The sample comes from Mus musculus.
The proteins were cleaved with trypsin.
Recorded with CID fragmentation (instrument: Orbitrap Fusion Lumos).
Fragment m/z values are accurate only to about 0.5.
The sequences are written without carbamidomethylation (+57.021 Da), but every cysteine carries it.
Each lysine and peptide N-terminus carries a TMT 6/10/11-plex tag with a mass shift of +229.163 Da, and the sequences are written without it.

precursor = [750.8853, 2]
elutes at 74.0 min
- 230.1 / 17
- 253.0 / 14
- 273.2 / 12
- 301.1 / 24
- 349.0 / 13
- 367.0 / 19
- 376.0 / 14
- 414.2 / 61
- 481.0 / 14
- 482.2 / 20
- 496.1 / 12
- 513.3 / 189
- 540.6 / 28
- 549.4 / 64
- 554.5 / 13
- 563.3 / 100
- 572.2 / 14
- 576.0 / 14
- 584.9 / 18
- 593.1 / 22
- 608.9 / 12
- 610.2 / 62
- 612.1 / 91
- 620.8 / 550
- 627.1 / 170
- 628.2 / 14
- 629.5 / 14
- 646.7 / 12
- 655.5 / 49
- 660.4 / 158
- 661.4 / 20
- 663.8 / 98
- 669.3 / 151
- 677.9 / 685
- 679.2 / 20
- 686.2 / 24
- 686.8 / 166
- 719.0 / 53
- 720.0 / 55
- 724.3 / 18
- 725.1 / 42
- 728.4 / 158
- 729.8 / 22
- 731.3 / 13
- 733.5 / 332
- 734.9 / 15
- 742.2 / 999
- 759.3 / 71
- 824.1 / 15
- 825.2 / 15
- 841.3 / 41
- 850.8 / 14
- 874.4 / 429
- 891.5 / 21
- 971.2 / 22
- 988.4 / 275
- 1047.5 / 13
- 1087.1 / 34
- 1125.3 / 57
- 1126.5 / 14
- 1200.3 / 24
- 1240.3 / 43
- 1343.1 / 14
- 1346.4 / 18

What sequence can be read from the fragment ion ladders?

With m/z 750.8853 and charge 2+, the precursor has a neutral mass of 1499.756 Da.

The b series goes from the N-terminus, and its starting value is a proton (1.007):
b1 301.1: +300.1 = A with the terminal +229.16
b2 414.2: +113.1 = L/I
b3 513.3: +99.1 = V
b4 660.4: +147.1 = F
b5 759.3: +98.9 = V
b6 874.4: +115.1 = D
b8 1125.3: +250.9 = maybe H + N; order not shown
b9 1240.3: +115.0 = D
Subtract the last b ion from the whole peptide (MH+, less water): 242.5 = maybe E + L/I, or N + Q; order not shown

Result: ALVFVD[250.9 Da]D[242.5 Da], incomplete where a mass is shown. Read L as L or I.

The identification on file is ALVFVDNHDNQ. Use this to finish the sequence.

Gap 250.9 -> NH (251.102)
Gap 242.5 -> NQ (242.102)
The whole peptide comes to 1499.757 Da, against 1499.756 measured.

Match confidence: 0.99
Interpreted peaks: 627.1 = y5, 841.3 = y7, 301.1 = b1, 414.2 = b2, 513.3 = b3, 660.4 = b4, 759.3 = b5, 874.4 = b6, 1125.3 = b8, 563.3 = b8++, 1240.3 = b9, 620.8 = b9++, 677.9 = b10++, 610.2 = y5-NH3, 725.1 = y6-NH3, 669.3 = b10-NH3++ or b10-H2O++, 988.4 = y8 or b7, 628.2 = y5 isotope, 661.4 = b4 isotope, 1126.5 = b8 isotope